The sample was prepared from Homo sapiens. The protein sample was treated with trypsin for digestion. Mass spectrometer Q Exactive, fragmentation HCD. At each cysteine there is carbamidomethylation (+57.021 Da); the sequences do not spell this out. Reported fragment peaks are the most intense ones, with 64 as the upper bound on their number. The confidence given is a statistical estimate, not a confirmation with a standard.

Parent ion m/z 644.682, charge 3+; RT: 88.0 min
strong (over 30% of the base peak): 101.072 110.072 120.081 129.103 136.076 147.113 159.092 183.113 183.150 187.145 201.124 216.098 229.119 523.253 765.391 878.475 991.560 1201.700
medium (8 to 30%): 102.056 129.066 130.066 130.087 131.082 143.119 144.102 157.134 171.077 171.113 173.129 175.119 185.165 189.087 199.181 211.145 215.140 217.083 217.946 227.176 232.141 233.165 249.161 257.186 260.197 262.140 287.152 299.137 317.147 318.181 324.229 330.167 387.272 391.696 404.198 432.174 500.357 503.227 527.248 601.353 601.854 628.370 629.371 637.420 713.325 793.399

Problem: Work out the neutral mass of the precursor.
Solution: 1931.024 Da, from (m/z − 1.00728) × 3.

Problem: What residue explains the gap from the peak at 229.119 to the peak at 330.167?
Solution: The gap amounts to 101.048; the matching residue is threonine (T) at residue mass 101.048.

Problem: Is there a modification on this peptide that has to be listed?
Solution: Yes, as follows: a diglycine remnant of ubiquitin on K11.

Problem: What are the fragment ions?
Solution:
147.113	y(1)
262.140	y(2)
523.253	y(4)
765.391	y(5)
878.475	y(6)
991.560	y(7)
1201.700	y(9)
601.353	y(9)^2+
229.119	b(2)
330.167	b(3)
129.103	y(1)-18
130.087	y(1)-17
527.248	b(5)-18
713.325	b(6)-18
201.124	a(2)
299.137	internal TSQ-18
317.147	internal TSQ
324.229	internal PLL
432.174	internal DTSQ
503.227	internal TSQW
101.072	immonium Q
120.081	immonium F
159.092	immonium W
601.854	y(9)^2+ 13C

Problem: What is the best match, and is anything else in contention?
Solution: LDTSQWPLLLK[GG]NFDK - very high

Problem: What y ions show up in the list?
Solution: y1, y2, y4, y5, y6, y7 and y9.

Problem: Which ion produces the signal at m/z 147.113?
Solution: m/z 147.113 corresponds to y(1), i.e. the last residue (K), charge 1+.